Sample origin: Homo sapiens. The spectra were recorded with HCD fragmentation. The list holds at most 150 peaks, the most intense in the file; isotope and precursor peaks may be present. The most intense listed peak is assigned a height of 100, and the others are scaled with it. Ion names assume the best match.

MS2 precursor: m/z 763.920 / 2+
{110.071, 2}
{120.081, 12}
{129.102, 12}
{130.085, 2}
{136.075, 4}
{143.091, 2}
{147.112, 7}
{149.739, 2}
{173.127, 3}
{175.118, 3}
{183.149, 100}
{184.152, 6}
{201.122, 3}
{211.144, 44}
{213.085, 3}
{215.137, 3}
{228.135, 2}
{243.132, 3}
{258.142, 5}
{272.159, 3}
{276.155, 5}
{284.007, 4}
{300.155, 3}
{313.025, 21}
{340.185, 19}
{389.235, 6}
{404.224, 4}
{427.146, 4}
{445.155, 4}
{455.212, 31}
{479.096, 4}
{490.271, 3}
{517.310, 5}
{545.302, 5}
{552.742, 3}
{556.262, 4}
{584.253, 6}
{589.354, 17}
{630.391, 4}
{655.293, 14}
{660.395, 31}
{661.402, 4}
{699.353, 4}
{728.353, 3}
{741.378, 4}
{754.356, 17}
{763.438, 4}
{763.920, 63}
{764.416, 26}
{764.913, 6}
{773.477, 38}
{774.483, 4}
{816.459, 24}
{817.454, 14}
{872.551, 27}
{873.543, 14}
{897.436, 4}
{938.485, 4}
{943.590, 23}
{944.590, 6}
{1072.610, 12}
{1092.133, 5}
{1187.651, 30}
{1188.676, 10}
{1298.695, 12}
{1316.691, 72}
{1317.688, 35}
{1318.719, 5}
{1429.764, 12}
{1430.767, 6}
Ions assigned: 147.11: y1 +K; 276.16: y2 +E; 389.24: y3 +L; 589.35: y5 +SL; 660.40: y6 +A; 773.48: y7 +I; 872.55: y8 +V; 943.59: y9 +A; 1072.61: y10 +E; 1187.65: y11 +D; 1316.69: y12 +E; 1429.76: y13 +I; 211.14: b2 +PI; 340.19: b3 +E; 455.21: b4 +D; 584.25: b5 +E; 655.29: b6 +A; 754.36: b7 +V; 938.49: b9 +IA; 129.10: y1-H2O; 130.09: y1-NH3; 258.14: y2-H2O; 1298.70: y12-H2O; 183.15: a2; 556.26: a5; 763.92: prec++; 173.13: SL-CO internal; 201.12: SL internal; 215.14: IE-CO internal; 243.13: IE internal; 272.16: IAS internal; 300.16: EAV internal; 445.16: EDEA internal; 184.15: a2 iso1; 661.40: y6 iso1; 764.42: prec++ iso1; 764.91: prec++ iso2; 774.48: y7 iso1; 944.59: y9 iso1; 1317.69: y12 iso1; 1430.77: y13 iso1
Leading candidate: PIEDEAVIASLLEK
Estimated confidence: almost certain
Close rivals: n/a
PTMs: none; Matched intensity: 80%; Protein match: RNA cytosine C(5)-methyltransferase NSUN2 (NSUN2, Q08J23); Residues: 325-338; Taxon: Homo sapiens